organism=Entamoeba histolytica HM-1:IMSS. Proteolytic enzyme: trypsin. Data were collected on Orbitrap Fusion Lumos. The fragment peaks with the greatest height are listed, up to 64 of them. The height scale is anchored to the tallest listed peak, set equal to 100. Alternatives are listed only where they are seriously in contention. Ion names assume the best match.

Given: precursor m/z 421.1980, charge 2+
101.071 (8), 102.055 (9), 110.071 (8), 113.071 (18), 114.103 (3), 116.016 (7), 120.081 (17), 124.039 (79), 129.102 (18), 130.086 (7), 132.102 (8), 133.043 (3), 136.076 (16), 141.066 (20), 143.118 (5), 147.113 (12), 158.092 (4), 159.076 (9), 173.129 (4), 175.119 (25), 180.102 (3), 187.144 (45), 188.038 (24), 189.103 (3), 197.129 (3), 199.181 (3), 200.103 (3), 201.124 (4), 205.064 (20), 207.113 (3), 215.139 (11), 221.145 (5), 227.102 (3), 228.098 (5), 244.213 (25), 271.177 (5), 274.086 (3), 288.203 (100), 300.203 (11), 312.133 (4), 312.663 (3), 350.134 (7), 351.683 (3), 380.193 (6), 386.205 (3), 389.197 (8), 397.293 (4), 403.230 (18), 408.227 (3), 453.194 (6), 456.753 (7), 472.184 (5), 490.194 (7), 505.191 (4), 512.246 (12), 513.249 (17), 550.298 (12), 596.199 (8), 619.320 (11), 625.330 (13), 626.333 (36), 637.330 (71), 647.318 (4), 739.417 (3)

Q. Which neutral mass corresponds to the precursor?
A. Neutral mass = 2 × (m/z − 1.00728) = 840.381 Da.

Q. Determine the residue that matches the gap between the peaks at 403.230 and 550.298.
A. Spacing 147.068 -> phenylalanine (F), residue mass 147.068.

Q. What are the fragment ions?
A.
* 175.12 = y1 +R
* 288.20 = y2 +I
* 403.23 = y3 +D
* 550.30 = y4 +F
* 637.33 = y5 +S
* 205.06 = b2 +GM[+15.9949]
* 158.09 = y1-NH3
* 271.18 = y2-NH3
* 386.21 = y3-NH3
* 619.32 = y5-H2O
* 141.07 = b2-CH4SO
* 228.10 = b3-CH4SO
* 274.09 = b3-H2O
* 490.19 = b5-CH4SO
* 389.20 = p-CH4SO++
* 350.13 = SFD internal
* 120.08 = immonium F

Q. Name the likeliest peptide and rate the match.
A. GM[+15.9949]SFDIR 0.99